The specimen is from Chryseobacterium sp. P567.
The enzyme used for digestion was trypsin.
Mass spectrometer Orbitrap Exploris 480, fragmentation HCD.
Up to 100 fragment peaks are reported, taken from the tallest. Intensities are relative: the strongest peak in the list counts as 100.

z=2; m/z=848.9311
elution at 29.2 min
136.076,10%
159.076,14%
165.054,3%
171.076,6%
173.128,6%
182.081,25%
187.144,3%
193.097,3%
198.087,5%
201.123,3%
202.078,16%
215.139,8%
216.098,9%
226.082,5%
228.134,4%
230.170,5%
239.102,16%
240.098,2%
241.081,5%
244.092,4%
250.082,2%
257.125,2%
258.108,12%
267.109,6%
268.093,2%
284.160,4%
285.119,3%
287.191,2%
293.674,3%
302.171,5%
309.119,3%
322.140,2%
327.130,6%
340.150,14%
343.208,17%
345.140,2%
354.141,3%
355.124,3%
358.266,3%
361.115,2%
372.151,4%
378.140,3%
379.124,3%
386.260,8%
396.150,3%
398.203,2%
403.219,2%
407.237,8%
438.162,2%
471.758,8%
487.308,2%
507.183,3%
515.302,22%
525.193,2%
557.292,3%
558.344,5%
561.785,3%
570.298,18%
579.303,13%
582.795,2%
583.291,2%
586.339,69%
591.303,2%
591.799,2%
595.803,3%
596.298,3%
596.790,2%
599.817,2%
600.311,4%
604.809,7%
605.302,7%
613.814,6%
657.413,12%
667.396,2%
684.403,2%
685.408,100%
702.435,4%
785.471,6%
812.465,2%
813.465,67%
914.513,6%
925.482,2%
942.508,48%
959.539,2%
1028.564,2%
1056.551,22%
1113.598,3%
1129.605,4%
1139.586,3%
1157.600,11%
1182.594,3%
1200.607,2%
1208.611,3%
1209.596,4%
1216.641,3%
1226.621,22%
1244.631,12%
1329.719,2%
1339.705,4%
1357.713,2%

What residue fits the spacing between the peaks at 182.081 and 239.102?
The peaks are 57.021 apart, matching glycine (G) with residue mass 57.021.

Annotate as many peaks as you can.
y1: 182.081
y2: 239.102
y3: 340.150
b1: 287.191
b2: 386.260
b3: 515.302
b4: 586.339
b5: 685.408
b6: 813.465
b7: 942.508
b8: 1056.551
b9: 1157.600
b10: 1244.631
b11: 1357.713
y3-H2O: 322.140
b5-H2O: 667.396
b7-NH3: 925.482
b9-H2O: 1139.586
b10-H2O: 1226.621
b11-H2O: 1339.705
a2: 358.266
a3: 487.308
a4: 558.344
a5: 657.413
a6: 785.471
a7: 914.513
a9: 1129.605
a10: 1216.641
a11: 1329.719
TG internal: 159.076
SI-CO internal: 173.128
IT-CO internal: 187.144
NT-H2O internal: 198.087
SI internal: 201.123
IT internal: 215.139
NT internal: 216.098
EN-H2O internal: 226.082
VQ internal: 228.134
QE-H2O internal: 240.098
EN internal: 244.092
QE internal: 258.108
TSI-H2O internal: 284.160
TSI internal: 302.171
ENT-H2O internal: 327.130
ENT internal: 345.140
QEN-H2O internal: 354.141
QEN internal: 372.151
TSIT internal: 403.219
imm(Y): 136.076
cleaved tag: 230.170

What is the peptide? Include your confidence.
(tmt)-GVEAVQENTSITGY (confidence 0.99)

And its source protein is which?
Efflux RND transporter permease subunit (EU348_18560, A0A411DRR7, Chryseobacterium indologenes), residues 601 to 614.

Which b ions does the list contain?
b1, b2, b3, b4, b5, b6, b7, b8, b9, b10 and b11.

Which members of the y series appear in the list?
y1, y2 and y3.